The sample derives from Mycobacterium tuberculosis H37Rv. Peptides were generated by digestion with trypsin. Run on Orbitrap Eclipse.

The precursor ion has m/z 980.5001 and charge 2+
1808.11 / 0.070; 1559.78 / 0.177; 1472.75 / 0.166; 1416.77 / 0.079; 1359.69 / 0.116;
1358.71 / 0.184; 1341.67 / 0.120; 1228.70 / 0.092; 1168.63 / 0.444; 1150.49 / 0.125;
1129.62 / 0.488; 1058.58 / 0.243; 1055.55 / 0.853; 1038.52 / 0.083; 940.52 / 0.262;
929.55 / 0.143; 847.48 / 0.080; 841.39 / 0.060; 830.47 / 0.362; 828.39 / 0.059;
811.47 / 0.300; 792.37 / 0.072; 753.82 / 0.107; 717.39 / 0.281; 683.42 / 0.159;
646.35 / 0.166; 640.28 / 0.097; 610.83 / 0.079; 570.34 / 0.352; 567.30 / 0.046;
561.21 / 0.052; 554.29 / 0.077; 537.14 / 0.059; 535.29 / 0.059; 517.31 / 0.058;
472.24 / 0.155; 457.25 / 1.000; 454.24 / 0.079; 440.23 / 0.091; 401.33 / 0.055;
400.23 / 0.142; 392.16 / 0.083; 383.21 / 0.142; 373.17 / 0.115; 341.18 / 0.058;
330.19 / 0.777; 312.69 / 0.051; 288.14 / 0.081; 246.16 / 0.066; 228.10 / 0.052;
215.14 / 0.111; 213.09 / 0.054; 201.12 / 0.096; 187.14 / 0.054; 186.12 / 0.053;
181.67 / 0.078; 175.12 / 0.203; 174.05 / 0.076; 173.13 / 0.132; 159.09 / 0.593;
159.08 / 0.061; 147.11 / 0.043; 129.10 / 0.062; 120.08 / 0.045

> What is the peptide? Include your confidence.
ITWSNW(+3.99)IDEQLLGPQR, high

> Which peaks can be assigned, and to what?
175.12 is y(1), 400.23 is y(3), 457.25 is y(4), 570.34 is y(5), 683.42 is y(6), 811.47 is y(7), 940.52 is y(8), 1055.55 is y(9), 1168.63 is y(10), 1358.71 is y(11), 1472.75 is y(12), 1559.78 is y(13), 215.14 is b(2), 792.37 is b(6), 440.23 is y(4)-NH3, 1038.52 is y(9)-NH3, 1341.67 is y(11)-NH3, 383.21 is b(3)-H2O, 187.14 is a(2), 392.16 is internal SNW(+3.99), 159.09 is imm(W)

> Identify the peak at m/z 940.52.
m/z 940.52 is y(8): the last 8 residues (EQLLGPQR), charge 1+.